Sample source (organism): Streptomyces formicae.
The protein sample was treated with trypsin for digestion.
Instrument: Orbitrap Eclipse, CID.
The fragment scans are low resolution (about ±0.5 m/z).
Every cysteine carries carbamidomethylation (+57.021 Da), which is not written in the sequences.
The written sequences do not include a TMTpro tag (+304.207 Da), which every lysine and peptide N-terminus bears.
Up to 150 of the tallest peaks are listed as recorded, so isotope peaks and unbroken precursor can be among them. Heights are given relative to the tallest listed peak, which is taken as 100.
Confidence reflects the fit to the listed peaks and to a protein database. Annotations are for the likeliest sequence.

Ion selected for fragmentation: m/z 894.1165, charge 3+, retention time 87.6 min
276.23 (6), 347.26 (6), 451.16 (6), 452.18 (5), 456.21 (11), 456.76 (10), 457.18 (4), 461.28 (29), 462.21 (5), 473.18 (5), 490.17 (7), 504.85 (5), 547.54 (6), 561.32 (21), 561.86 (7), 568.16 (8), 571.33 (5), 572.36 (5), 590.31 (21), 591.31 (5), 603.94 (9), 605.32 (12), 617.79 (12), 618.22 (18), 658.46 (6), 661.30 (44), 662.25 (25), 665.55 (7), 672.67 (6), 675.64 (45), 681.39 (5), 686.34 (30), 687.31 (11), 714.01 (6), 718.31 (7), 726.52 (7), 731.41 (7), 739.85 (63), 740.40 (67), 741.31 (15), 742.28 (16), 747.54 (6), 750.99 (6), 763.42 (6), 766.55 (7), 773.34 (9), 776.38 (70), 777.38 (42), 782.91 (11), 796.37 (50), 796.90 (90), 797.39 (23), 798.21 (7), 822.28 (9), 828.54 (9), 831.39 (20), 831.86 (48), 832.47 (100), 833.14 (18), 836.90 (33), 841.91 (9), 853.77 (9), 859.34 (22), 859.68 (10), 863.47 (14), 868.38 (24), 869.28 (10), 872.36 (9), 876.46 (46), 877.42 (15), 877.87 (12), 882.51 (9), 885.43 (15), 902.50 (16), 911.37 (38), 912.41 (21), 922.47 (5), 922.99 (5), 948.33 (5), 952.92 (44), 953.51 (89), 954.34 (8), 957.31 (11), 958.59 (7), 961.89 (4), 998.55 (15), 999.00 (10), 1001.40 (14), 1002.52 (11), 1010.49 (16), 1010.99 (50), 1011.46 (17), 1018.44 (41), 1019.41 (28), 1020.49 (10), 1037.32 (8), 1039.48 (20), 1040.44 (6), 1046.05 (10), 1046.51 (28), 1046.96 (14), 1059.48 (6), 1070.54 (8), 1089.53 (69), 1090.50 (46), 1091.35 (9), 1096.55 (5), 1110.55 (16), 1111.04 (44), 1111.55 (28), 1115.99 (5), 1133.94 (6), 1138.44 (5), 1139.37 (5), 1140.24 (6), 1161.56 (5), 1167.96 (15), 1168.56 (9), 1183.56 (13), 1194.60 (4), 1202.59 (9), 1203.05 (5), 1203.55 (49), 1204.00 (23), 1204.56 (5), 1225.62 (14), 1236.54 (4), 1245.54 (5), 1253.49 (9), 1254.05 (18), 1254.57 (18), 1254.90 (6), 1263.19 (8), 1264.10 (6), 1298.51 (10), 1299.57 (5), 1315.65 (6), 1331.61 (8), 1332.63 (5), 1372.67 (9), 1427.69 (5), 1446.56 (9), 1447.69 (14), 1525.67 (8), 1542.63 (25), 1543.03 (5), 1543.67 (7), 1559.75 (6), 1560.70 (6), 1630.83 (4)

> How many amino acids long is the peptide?
A total of 21 residues.

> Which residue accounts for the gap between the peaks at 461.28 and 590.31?
The spacing comes out at 129.03. That corresponds to glutamate (E), residue mass 129.04.

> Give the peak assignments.
276.23 y2 +TR
347.26 y3 +A
461.28 y4 +N
590.31 y5 +E
661.30 y6 +A
776.38 y7 +D
1018.44 y9 +EL
1089.53 y10 +A
1202.59 y11 +I
1331.61 y12 +E
1446.56 y13 +D
1559.75 y14 +L
836.90 y15(2+) +L
885.43 y16(2+) +P
571.33 b2 +HE
686.34 b3 +D
911.37 b5 +PQ
456.21 b5(2+)
504.85 b6(2+) +P
561.32 b7(2+) +L
617.79 b8(2+) +L
675.64 b9(2+) +D
739.85 b10(2+) +E
796.90 b11(2+) +I
831.86 b12(2+) +A
952.92 b14(2+) +EL
1010.99 b15(2+) +D
1046.05 b16(2+) +A
1111.04 b17(2+) +E
1203.55 b19(2+) +NA
1253.49 b20(2+) +T
572.36 y5-H2O
872.36 y8-NH3
462.21 y4 M+1
591.31 y5 M+1
662.25 y6 M+1
687.31 b3 M+1
777.38 y7 M+1
912.41 b5 M+1
1019.41 y9 M+1
1090.50 y10 M+1
1560.70 y14 M+1

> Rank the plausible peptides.
HEDPQPLLDEIAELDAENATR
Assignment confidence: 0.99

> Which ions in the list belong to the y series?
y2, y3, y4, y5, y6, y7, y9, y10, y11, y12, y13, y14, y15 and y16.

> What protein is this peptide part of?
Inosine-5'-monophosphate dehydrogenase (KY5_4859, A0A291QED8), residues 101 to 121.

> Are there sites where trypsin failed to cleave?
None.